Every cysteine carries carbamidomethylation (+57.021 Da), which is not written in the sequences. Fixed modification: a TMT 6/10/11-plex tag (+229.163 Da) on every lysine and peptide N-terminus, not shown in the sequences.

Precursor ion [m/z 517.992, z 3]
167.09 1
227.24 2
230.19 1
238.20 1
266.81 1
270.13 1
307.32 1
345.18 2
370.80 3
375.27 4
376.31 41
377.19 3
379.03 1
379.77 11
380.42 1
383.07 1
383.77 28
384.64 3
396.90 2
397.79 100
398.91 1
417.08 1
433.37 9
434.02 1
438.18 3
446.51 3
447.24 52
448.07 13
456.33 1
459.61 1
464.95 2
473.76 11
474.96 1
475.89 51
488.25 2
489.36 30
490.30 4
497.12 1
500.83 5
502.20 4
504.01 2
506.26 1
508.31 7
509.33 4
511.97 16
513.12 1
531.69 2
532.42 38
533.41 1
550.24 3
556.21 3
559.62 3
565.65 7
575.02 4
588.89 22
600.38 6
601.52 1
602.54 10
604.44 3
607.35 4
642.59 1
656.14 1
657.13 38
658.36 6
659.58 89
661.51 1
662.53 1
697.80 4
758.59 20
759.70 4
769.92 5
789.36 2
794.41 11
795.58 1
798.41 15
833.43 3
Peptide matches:
#1 DGVVGHVGLLK (99%)
Explained intensity: 69%
Protein: Ammonium transporter (PAPYR_4526, A0ABQ8UJU0)
Assignments:
| m/z | ion |
|---|---|
| 376.31 | y1+ |
| 489.36 | y2+ |
| 602.54 | y3+ |
| 659.58 | y4+ |
| 758.59 | y5+ |
| 379.77 | y5++ |
| 604.44 | y10++ |
| 345.18 | b1+ |
| 600.38 | b4+ |
| 794.41 | b6+ |
| 397.79 | b6++ |
| 447.24 | b7++ |
| 475.89 | b8++ |
| 532.42 | b9++ |
| 588.89 | b10++ |
| 511.97 | parent-H2O+++ |
| 377.19 | y1+ M+1 |
| 490.30 | y2+ M+1 |
| 601.52 | b4+ M+1 |
| 759.70 | y5+ M+1 |
| 795.58 | b6+ M+1 |

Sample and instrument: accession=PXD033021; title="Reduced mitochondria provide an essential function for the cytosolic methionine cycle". Sample organism: Paratrimastix pyriformis. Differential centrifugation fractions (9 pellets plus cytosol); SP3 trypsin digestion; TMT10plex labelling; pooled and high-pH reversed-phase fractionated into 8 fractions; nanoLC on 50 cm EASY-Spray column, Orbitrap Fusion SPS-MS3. Recorded for this sample: material: cells; tmt channels: differential centrifugation subcellular fractions (LOPIT). Proteolysis was carried out with trypsin. Tandem mass spectra were obtained on Orbitrap Fusion by means of CID fragmentation. MS2 resolution: low (0.5 m/z tolerance).